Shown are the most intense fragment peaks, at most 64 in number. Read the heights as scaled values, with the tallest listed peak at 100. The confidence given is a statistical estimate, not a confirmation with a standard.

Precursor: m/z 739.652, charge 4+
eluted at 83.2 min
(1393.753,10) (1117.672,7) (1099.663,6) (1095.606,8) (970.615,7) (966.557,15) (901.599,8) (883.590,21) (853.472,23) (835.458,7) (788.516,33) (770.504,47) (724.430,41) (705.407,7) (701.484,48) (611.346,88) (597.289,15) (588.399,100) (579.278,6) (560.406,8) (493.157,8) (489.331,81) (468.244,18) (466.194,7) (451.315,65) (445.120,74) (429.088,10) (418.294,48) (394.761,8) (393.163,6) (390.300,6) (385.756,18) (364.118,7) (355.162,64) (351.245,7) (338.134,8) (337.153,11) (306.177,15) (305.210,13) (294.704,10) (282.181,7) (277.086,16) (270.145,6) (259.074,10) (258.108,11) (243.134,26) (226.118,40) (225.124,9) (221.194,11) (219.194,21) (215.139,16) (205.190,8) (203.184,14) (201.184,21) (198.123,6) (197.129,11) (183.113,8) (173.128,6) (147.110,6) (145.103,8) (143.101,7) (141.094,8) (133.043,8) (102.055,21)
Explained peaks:
451.315,y1
611.346,y2
306.177,y2(2+)
724.430,y3
853.472,y4
966.557,y5
1095.606,y6
418.294,b1
489.331,b2
588.399,b3
701.484,b4
788.516,b5
901.599,b6
1117.672,b8
1393.753,b10
835.458,y4-18
770.504,b5-18
883.590,b6-18
970.615,b7-18
1099.663,b8-18
390.300,a1
560.406,a3
198.123,int. PQ-28
215.139,int. EL-28
225.124,int. EL-18
226.118,int. PQ
243.134,int. EL
258.108,int. QE
259.074,int. EM[Oxidation]-18
277.086,int. EM[Oxidation]
337.153,int. EPQ-18
355.162,int. EPQ
364.118,int. SEM[Oxidation]
468.244,int. PQEL
493.157,int. SEM[Oxidation]E
597.289,int. PQELE
102.055,immonium E
133.043,immonium C(cam)
305.210,intact tag
Plausible peptides:
1. [iTRAQ8plex]-IAVLSLSEM[Oxidation]EPQELELELC[Carbamidomethyl]K[iTRAQ8plex], 99%
Chemical formula: C115[13C]14H219N29[15N]2O42S2; Cleavages seen: 14 of 19; Order taken from the database: S7-E8, M9-E10, P11-L14

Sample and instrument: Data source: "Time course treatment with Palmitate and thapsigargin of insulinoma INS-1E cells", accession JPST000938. The biological material was derived from Rattus rattus. The proteins underwent trypsin digestion. The spectra come from LTQ Orbitrap Velos, and fragmentation was by HCD.